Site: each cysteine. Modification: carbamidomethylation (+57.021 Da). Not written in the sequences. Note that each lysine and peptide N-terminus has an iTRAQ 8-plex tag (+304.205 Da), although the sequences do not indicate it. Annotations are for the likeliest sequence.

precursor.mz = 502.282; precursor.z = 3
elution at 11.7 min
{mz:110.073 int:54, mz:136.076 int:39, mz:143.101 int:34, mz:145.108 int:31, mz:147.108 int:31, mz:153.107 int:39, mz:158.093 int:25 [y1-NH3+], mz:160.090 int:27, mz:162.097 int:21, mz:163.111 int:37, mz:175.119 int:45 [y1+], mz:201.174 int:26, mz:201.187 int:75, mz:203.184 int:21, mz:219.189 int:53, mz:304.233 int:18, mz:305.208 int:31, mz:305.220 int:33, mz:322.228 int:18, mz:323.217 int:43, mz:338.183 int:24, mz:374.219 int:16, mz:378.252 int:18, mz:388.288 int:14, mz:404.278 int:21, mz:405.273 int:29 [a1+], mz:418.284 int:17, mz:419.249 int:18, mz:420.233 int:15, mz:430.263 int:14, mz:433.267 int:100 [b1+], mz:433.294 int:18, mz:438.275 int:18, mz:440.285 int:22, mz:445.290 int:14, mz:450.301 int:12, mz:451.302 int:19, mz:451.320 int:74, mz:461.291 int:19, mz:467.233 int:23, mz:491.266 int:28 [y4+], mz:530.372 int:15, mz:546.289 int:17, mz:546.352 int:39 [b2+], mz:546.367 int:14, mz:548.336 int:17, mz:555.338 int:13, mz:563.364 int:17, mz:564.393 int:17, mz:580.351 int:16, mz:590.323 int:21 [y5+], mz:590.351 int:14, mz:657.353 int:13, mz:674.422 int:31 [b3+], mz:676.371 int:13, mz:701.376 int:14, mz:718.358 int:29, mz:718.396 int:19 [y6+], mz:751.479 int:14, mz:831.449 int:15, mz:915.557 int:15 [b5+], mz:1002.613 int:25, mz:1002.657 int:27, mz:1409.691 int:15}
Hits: {"QLQLQVQSTR": "99%"}
Theoretical neutral mass: 1503.8676 Da
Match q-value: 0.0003
Organism: Arachis hypogaea

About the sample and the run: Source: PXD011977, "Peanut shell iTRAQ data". The sample was prepared from Arachis hypogaea. Experimental condition: run type: fraction series; material: shell; extract: high-pH reversed-phase peptide fraction; itraq channels: mixed treatment conditions. Digest: trypsin. Instrument of acquisition: TripleTOF 5600.